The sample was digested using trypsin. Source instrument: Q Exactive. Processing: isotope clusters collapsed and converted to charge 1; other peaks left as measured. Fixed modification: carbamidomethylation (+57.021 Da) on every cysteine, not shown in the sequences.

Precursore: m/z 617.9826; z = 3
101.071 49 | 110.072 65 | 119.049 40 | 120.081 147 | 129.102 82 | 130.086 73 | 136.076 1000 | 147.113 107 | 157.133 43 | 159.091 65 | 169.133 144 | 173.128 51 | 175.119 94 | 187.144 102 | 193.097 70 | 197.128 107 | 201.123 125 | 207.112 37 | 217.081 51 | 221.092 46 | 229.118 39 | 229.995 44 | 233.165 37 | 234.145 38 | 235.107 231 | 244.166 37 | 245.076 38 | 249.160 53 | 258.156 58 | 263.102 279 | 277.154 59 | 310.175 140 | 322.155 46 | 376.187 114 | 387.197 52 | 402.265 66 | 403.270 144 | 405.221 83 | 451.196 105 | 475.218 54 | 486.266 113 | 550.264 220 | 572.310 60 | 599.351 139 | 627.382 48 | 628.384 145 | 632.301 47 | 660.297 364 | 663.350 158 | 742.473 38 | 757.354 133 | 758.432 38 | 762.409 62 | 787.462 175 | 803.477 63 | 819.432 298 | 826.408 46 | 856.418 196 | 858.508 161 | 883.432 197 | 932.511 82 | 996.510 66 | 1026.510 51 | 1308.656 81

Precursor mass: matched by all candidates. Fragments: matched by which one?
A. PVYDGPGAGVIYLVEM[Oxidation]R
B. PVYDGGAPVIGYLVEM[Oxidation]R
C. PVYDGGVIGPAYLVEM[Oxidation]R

Choice B, PVYDGGAPVIGYLVEM[Oxidation]R.

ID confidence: 0.99
Peaks accounted for: 136.076: immonium Y; 660.297: b7; 819.432: y7-CH4SO; 550.264: y4; 883.432: y7; 856.418: b9; 663.350: y5; 169.133: a2; 599.351: y5-CH4SO; 757.354: b8; 201.123: int. VE-CO; 486.266: y4-CH4SO; 197.128: b2; 451.196: y3; 175.119: y1; 193.097: int. GY-CO; 996.510: y8; 762.409: y6-CH4SO; 277.154: int. YL; 258.156: y2-CH4SO; 475.218: b4; 249.160: int. YL-CO; 387.197: y3-CH4SO; 1026.510: b11; 632.301: a7; 221.092: int. GY; 826.408: y6; 322.155: y2; 229.118: int. VE